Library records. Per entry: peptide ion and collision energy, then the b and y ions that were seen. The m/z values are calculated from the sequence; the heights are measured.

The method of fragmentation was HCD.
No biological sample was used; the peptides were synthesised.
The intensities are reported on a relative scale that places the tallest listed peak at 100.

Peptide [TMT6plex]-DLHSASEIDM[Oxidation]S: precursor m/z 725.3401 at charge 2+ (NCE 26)
[253.0853,14.0] [y2]
[345.1971,3.0] [b1]
[368.1122,21.0] [y3]
[377.2083,3.0] [b5(2+)]
[420.7243,4.0] [b6(2+)]
[458.2812,3.0] [b2]
[481.1963,9.0] [y4]
[485.2456,50.0] [b7(2+)]
[541.7876,19.0] [b8(2+)]
[595.3401,16.0] [b3]
[599.3011,100.0] [b9(2+)]
[672.8188,58.0] [b10(2+)]
[682.3721,9.0] [b4]
[697.2709,4.0] [y6]
[753.4092,14.0] [b5]
[840.4413,12.0] [b6]
[969.4839,33.0] [b7]
[1082.5680,41.0] [b8]
[1105.4830,2.0] [y10]
[1197.5948,29.0] [b9]

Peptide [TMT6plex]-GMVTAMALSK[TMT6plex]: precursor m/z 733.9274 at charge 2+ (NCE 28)
[287.1917,28.6] [b1]
[376.2757,85.7] [y1]
[418.2321,85.7] [b2]
[463.3078,85.7] [y2]
[517.3006,100.0] [b3]
[576.3918,42.8] [y3]
[618.3483,57.1] [b4]
[647.4290,85.7] [y4]
[689.3854,71.4] [b5]
[778.4694,57.1] [y5]
[820.4258,57.1] [b6]
[849.5065,57.1] [y6]
[891.4630,57.1] [b7]
[950.5542,71.4] [y7]
[1004.5470,42.8] [b8]
[1049.6227,28.6] [y8]
[1091.5791,14.3] [b9]

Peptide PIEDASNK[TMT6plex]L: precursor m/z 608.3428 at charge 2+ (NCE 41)
[211.1441,64.0] [b2]
[340.1867,13.0] [b3]
[455.2137,22.0] [b4]
[489.3598,49.0] [y2]
[603.4027,45.0] [y3]
[690.4348,79.0] [y4]
[761.4719,57.0] [y5]
[876.4988,66.0] [y6]
[1005.5414,100.0] [y7]
[1118.6255,15.0] [y8]

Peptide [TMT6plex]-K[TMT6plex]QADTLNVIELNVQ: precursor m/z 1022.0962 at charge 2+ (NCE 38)
[147.0764,7.0] [y1]
[246.1448,5.0] [y2]
[587.4281,4.0] [b1]
[615.3663,100.0] [b7(2+)]
[664.9006,63.0] [b8(2+)]
[715.4867,2.0] [b2]
[721.4426,21.0] [b9(2+)]
[785.9639,30.0] [b10(2+)]
[842.5059,3.0] [b11(2+)]
[899.5273,2.0] [b12(2+)]
[901.5507,8.0] [b4]
[1002.5984,3.0] [b5]
[1115.6825,3.0] [b6]
[1229.7255,9.0] [b7]
[1328.7938,5.0] [b8]
[1441.8779,2.0] [b9]
[1570.9205,1.0] [b10]

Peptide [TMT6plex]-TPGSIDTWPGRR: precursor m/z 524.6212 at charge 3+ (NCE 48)
[175.1190,100.0] [y1]
[331.2179,83.0] [b1]
[336.1904,6.0] [y5(2+)]
[386.7143,10.0] [y6(2+)]
[388.2415,5.0] [y3]
[485.2921,69.0] [b3]
[572.3242,61.0] [b4]
[572.7965,2.0] [y10(2+)]
[621.3218,5.0] [y11(2+)]
[671.3736,2.0] [y5]
[685.4082,5.0] [b5]
[772.4213,3.0] [y6]
[800.4351,23.0] [b6]
[887.4482,2.0] [y7]
[901.4828,2.0] [b7]

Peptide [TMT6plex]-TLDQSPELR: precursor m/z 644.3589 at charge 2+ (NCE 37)
[175.1190,56.0] [y1]
[288.2030,100.0] [y2]
[331.2179,28.0] [b1]
[444.3019,15.0] [b2]
[479.2536,4.0] [y8(2+)]
[514.2984,15.0] [y4]
[559.3289,92.0] [b3]
[601.3304,11.0] [y5]
[687.3875,36.0] [b4]
[729.3890,85.0] [y6]
[774.4195,52.0] [b5]
[844.4159,17.0] [y7]
[871.4723,3.0] [b6]
[957.5000,22.0] [y8]
[1000.5148,54.0] [b7]
[1113.5989,15.0] [b8]